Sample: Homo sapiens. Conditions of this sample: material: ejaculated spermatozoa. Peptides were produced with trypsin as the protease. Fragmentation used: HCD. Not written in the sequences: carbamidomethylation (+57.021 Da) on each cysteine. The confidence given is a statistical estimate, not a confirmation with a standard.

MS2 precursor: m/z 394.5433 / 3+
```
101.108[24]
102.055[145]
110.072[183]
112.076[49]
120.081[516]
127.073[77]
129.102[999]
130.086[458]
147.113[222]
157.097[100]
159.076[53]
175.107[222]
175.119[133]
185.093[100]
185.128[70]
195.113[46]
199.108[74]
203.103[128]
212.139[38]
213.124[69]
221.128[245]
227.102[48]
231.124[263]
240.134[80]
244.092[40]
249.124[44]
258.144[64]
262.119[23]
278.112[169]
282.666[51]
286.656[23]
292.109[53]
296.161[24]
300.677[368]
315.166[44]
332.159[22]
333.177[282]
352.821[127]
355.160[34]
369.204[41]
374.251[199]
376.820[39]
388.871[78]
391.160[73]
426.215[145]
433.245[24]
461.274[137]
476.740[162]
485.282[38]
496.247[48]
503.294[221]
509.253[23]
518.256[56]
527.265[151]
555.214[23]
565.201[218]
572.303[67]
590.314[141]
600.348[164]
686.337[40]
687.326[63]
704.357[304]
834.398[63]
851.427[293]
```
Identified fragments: 147.113: y1+, 333.177: y3+, 461.274: y4+, 590.314: y5+, 704.357: y6+, 851.427: y7+, 426.215: y7++, 476.740: y8++, 527.265: y9++, 518.256: b9++, 129.102: y1-H2O+, 130.086: y1-NH3+, 258.144: y2-H2O+, 315.166: y3-H2O+, 572.303: y5-H2O+, 286.656: y5-H2O++, 687.326: y6-NH3+, 834.398: y7-NH3+, 212.139: b2-H2O+, 213.124: b2-NH3+, 157.097: b3-H2O++, 231.124: b4-NH3++, 509.253: b9-H2O++, 101.108: a1+, 388.871: prec-NH3+++, 175.107: int(TT-CO), 185.093: int(TT-H2O), 203.103: int(TT), 221.128: int(TF-CO), 244.092: int(NE), 249.124: int(TF), 262.119: int(FN), 391.160: int(FNE), 102.055: Imm-E, 120.081: Imm-F
Ranked matches:
  KTTFNEKGEK 99%
Modified residues: none
Elemental formula: C51H84N14O18
Bond coverage: 8 of 9
Source protein: Cylicin-1 (CYLC1, P35663)
Location: 585-594
Observed mass: 1180.608 Da
Residues the ladder does not order: G8-E9